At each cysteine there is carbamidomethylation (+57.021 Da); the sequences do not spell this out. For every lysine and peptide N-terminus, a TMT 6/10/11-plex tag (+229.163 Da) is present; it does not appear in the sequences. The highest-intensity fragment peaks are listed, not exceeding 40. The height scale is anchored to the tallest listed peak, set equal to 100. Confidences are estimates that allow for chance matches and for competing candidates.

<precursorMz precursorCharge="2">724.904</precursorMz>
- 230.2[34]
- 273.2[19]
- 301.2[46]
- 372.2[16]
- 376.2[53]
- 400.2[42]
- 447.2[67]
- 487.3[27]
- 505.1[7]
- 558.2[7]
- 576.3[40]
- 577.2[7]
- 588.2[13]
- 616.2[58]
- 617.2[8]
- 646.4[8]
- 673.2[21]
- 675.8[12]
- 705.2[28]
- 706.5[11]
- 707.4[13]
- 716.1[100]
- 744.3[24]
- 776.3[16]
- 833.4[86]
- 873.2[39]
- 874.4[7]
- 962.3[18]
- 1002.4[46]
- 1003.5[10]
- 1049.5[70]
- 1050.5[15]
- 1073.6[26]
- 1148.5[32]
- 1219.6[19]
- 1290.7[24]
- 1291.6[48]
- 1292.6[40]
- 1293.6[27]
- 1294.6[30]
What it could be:
1) AVSEGAEEAK | confident, 99%
Modifications: only the fixed ones
Calculated mass: 1447.7924 Da
Share of listed intensity explained: 77%
Cleavages seen: 9 of 9
Protein's organism: Homo sapiens
Order not fixed by the main ion series: none
Ion assignments: 273.2 -> a1, 301.2 -> b1, 372.2 -> a2, 376.2 -> y1, 400.2 -> b2, 447.2 -> y2, 487.3 -> b3, 558.2 -> y3-H2O, 576.3 -> y3, 577.2 -> y3 M+1, 588.2 -> a4, 616.2 -> b4, 617.2 -> b4 M+1, 673.2 -> b5, 705.2 -> y4, 716.1 -> p-H2O^2+, 744.3 -> b6, 776.3 -> y5, 833.4 -> y6, 873.2 -> b7, 874.4 -> b7 M+1, 962.3 -> y7, 1002.4 -> b8, 1003.5 -> b8 M+1, 1049.5 -> y8, 1050.5 -> y8 M+1, 1073.6 -> b9, 1148.5 -> y9

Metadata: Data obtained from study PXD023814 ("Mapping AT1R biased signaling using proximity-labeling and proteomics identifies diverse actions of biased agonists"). The sample material stems from Homo sapiens. Sample details: material: cells (streptavidin-enriched proximity-labeled proteins); genotype: doxycycline-inducible AT1R-APEX overexpression; extract: biotin-streptavidin enrichment; method: TMT multiplexed labeling, Orbitrap. The digesting enzyme was trypsin. Fragmentation technique: CID. Fragment tolerance: 0.5 m/z.